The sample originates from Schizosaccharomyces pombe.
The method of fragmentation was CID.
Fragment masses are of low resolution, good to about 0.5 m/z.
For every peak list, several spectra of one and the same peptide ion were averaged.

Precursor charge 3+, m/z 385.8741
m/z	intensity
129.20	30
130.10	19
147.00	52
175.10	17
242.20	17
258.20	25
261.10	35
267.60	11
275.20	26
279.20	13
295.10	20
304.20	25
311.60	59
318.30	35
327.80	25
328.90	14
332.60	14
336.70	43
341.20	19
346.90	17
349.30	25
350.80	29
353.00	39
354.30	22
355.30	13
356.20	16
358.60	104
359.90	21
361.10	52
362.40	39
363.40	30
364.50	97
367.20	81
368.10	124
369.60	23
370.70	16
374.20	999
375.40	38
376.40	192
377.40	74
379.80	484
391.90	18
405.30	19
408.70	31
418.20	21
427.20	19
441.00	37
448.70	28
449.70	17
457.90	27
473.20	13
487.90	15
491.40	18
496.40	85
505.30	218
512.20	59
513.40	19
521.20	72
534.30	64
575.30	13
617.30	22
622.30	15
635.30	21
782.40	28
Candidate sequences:
1. KLYETM(+15.99)VQK - 99%
Modifications: oxidation on M6; Chemical formula: C51H86N12O16S; Monoisotopic mass: 1154.6005 Da; Intensity explained: 65%; Bonds covered: 7 of 8; Taxon: Schizosaccharomyces pombe; Order taken from the database: K1-L2
Interpreted peaks:
- 147.00: y1
- 261.10: y4^2
- 275.20: y2
- 311.60: y5^2
- 318.30: b5^2
- 367.20: y6-H2O^2
- 374.20: y3
- 375.40: y3+i
- 376.40: y6^2
- 379.80: prec-H2O^3
- 457.90: y7^2
- 496.40: b8-H2O^2
- 505.30: b8^2 or y8-H2O^2
- 521.20: y4
- 534.30: b4
- 617.30: b5-H2O
- 635.30: b5
- 782.40: b6